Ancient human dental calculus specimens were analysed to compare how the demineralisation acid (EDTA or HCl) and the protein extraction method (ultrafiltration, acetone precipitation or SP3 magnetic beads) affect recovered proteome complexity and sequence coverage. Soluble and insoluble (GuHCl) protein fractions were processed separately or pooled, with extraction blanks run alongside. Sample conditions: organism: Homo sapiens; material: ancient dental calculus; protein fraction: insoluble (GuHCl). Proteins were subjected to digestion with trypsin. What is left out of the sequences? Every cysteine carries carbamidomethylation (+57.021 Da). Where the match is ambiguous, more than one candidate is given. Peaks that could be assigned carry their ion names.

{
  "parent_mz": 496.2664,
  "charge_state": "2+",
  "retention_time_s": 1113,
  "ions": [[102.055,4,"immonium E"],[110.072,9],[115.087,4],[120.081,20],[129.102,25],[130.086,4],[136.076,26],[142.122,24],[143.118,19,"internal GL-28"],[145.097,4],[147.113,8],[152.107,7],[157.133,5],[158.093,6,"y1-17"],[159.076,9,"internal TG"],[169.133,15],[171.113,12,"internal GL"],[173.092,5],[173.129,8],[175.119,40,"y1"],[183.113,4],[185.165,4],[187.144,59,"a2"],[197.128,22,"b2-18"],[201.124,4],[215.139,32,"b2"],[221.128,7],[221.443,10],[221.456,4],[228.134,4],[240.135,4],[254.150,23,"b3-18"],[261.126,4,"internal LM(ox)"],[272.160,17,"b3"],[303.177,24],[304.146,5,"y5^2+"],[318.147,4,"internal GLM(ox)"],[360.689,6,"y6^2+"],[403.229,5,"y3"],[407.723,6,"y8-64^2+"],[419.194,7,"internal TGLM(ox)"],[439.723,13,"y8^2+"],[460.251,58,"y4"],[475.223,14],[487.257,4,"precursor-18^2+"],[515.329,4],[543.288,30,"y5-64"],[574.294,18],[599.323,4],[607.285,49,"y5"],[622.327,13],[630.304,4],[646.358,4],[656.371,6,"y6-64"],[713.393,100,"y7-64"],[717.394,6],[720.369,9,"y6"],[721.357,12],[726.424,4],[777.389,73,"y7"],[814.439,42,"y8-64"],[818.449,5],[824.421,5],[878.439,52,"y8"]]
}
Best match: ITGLM(ox)GVER (confidence 0.99)
Modifications: oxidation on M5; Molecular formula: C41H74N12O14S; Calculated mass: 990.5168 Da; Share of listed intensity explained: 69%; Cleavages seen: 7 of 8; Precursor neutral mass: 990.518 Da; Order taken from the database: V7-E8